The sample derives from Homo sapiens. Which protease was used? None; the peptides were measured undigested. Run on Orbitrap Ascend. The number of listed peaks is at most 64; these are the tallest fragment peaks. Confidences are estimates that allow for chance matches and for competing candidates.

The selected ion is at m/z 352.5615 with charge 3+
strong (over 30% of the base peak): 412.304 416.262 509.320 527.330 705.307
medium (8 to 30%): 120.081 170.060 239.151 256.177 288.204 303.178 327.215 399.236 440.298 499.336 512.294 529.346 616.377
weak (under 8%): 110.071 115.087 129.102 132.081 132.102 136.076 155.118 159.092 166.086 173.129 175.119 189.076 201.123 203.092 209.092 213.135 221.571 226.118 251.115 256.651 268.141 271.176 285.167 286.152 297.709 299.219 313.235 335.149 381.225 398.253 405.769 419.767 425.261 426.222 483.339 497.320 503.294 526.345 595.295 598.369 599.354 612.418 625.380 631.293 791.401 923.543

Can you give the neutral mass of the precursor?
It is 1054.663 Da, since (m/z − 1.00728) × 3 gives that value.

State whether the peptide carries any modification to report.
No, nothing to report.

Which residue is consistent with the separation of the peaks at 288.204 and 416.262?
Difference 128.058, in line with glutamine (Q) (residue mass 128.059).

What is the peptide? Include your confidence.
VRALSIQRL - high

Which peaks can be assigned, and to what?
120.081 = b2-NH3^2+; 132.102 = y1; 173.129 = int LS-CO; 201.123 = int LS; 239.151 = b2-NH3; 256.177 = b2; 271.176 = y2-NH3; 285.167 = int QR; 288.204 = y2; 299.219 = a3; 327.215 = b3; 398.253 = y3-H2O; 399.236 = y3-NH3; 412.304 = a4; 416.262 = y3; 440.298 = b4; 499.336 = a5; 509.320 = b5-H2O; 527.330 = b5; 529.346 = y4; 598.369 = y5-H2O; 599.354 = y5-NH3; 616.377 = y5

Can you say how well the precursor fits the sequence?
The m/z calculates to 352.5610, so the error is +1.5 ppm.